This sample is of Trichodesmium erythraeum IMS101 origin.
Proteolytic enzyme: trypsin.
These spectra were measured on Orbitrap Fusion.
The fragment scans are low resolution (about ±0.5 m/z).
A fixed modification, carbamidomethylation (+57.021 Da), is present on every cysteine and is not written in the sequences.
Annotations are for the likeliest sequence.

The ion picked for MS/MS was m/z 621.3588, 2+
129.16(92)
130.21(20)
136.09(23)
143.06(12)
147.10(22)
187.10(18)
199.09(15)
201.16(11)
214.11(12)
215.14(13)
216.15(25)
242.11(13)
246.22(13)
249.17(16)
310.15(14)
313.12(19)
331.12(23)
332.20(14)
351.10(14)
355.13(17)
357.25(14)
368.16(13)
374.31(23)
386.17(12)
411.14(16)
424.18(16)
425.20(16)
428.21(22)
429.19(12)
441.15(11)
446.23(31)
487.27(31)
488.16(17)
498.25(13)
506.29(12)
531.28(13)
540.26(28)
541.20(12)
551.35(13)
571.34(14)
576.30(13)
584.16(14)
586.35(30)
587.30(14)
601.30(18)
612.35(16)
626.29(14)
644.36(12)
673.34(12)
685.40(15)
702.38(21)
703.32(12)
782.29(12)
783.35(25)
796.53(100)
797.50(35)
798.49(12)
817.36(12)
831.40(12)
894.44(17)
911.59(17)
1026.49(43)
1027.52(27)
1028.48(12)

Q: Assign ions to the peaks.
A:
147.10 y1
246.22 y2
374.31 y4
487.27 y5
586.35 y6
796.53 y8
911.59 y9
1026.49 y10
216.15 b2
331.12 b3
446.23 b4
129.16 y1-H2O
357.25 y4-NH3
199.09 b2-NH3
313.12 b3-H2O
428.21 b4-H2O
612.35 parent-H2O 2+
587.30 y6 isotope
797.50 y8 isotope
1027.52 y10 isotope

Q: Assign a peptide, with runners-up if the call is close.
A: SKDDPLVLGAVK - 99%

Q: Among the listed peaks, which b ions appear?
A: b2, b3 and b4.

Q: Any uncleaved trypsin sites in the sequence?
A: Cleavage was missed after K2, for a total of 1.

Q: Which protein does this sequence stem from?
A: Beta-ketoacyl synthase (Tery_3822, Q10Y08), residues 369 to 380.

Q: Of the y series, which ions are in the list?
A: y1, y2, y4, y5, y6, y8, y9 and y10.